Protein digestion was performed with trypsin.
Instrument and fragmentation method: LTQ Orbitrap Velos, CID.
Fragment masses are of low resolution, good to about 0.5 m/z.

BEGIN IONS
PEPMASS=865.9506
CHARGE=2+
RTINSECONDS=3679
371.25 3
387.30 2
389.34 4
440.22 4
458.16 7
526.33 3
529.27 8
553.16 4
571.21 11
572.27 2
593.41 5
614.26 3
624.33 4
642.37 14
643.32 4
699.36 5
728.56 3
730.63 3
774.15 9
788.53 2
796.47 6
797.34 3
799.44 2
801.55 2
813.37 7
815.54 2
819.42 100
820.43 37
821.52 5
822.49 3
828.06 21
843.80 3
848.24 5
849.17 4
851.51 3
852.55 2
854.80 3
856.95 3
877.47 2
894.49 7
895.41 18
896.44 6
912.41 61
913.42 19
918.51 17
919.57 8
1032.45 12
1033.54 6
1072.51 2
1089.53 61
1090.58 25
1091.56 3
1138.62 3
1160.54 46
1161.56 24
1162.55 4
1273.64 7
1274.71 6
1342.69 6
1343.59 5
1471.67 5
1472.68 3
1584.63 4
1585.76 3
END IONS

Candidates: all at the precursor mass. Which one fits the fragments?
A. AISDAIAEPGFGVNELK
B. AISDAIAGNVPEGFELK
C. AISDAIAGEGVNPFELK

B fits best. Matches among the b and y ions: 14 for A, 21 for B and 16 for C.

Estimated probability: 99%
Assigned peaks:
371.25 y3-H2O
387.30 b4
389.34 y3
440.22 b5-H2O
458.16 b5
571.21 b6
572.27 b6 iso1
593.41 y5
614.26 a7
624.33 b7-H2O
642.37 b7
643.32 b7 iso1
699.36 b8
774.15 y15 2+
796.47 b9-NH3
797.34 b9-NH3 iso1
813.37 b9
819.42 y7
820.43 y7 iso1
856.95 p-H2O 2+
894.49 b10-H2O
895.41 b10-NH3
896.44 b10-NH3 iso1
912.41 b10
913.42 b10 iso1
918.51 y8
919.57 y8 iso1
1032.45 y9
1033.54 y9 iso1
1072.51 y10-NH3
1089.53 y10
1090.58 y10 iso1
1138.62 b12
1160.54 y11
1161.56 y11 iso1
1273.64 y12
1274.71 y12 iso1
1342.69 b14
1343.59 b14 iso1
1471.67 b15
1472.68 b15 iso1
1584.63 b16
1585.76 b16 iso1